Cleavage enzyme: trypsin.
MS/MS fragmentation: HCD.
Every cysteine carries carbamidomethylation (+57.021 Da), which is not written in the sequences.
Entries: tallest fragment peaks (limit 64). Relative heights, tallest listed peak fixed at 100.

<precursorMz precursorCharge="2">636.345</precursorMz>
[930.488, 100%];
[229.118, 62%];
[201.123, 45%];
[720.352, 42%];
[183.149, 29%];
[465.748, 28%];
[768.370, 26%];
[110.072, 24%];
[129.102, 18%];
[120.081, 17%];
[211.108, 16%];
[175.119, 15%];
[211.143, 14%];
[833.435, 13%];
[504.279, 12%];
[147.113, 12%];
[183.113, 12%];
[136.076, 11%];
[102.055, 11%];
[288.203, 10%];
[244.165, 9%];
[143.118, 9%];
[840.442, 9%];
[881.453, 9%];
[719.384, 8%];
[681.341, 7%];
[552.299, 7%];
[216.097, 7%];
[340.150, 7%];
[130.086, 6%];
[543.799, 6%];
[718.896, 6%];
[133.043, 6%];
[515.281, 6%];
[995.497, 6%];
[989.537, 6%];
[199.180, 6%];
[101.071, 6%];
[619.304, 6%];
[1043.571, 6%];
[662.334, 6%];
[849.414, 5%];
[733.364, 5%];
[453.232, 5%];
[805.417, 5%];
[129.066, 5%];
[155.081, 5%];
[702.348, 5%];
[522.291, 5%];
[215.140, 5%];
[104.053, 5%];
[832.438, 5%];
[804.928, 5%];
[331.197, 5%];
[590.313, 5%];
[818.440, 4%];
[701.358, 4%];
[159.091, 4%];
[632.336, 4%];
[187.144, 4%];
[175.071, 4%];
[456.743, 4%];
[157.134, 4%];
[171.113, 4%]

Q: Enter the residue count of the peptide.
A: 11 residues.

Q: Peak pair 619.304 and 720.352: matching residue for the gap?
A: With a residue mass of 101.048, threonine (T) matches the gap of 101.048.

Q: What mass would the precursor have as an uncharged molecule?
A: 1270.675 Da = 2 × (m/z − 1.00728).

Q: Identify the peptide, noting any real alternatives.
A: EVIPITDSELR 85% or something else 15%

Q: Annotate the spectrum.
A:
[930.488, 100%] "y8";
[229.118, 62%] "b2";
[201.123, 45%] "a2";
[720.352, 42%] "y6";
[183.149, 29%] "IP-28 internal";
[465.748, 28%] "y8^2";
[768.370, 26%] "n/a";
[110.072, 24%] "n/a";
[129.102, 18%] "n/a";
[120.081, 17%] "n/a";
[211.108, 16%] "b2-18";
[175.119, 15%] "y1";
[211.143, 14%] "IP internal";
[833.435, 13%] "y7";
[504.279, 12%] "y4";
[147.113, 12%] "n/a";
[183.113, 12%] "n/a";
[136.076, 11%] "n/a";
[102.055, 11%] "a1";
[288.203, 10%] "y2";
[244.165, 9%] "n/a";
[143.118, 9%] "n/a";
[840.442, 9%] "n/a";
[881.453, 9%] "n/a";
[719.384, 8%] "n/a";
[681.341, 7%] "n/a";
[552.299, 7%] "n/a";
[216.097, 7%] "n/a";
[340.150, 7%] "n/a";
[130.086, 6%] "n/a";
[543.799, 6%] "n/a";
[718.896, 6%] "n/a";
[133.043, 6%] "n/a";
[515.281, 6%] "n/a";
[995.497, 6%] "n/a";
[989.537, 6%] "n/a";
[199.180, 6%] "n/a";
[101.071, 6%] "n/a";
[619.304, 6%] "y5";
[1043.571, 6%] "y9";
[662.334, 6%] "n/a";
[849.414, 5%] "n/a";
[733.364, 5%] "n/a";
[453.232, 5%] "n/a";
[805.417, 5%] "n/a";
[129.066, 5%] "n/a";
[155.081, 5%] "n/a";
[702.348, 5%] "y6-18";
[522.291, 5%] "y9^2";
[215.140, 5%] "IT internal";
[104.053, 5%] "n/a";
[832.438, 5%] "n/a";
[804.928, 5%] "n/a";
[331.197, 5%] "n/a";
[590.313, 5%] "n/a";
[818.440, 4%] "n/a";
[701.358, 4%] "n/a";
[159.091, 4%] "n/a";
[632.336, 4%] "n/a";
[187.144, 4%] "IT-28 internal";
[175.071, 4%] "n/a";
[456.743, 4%] "y8-18^2";
[157.134, 4%] "n/a";
[171.113, 4%] "n/a"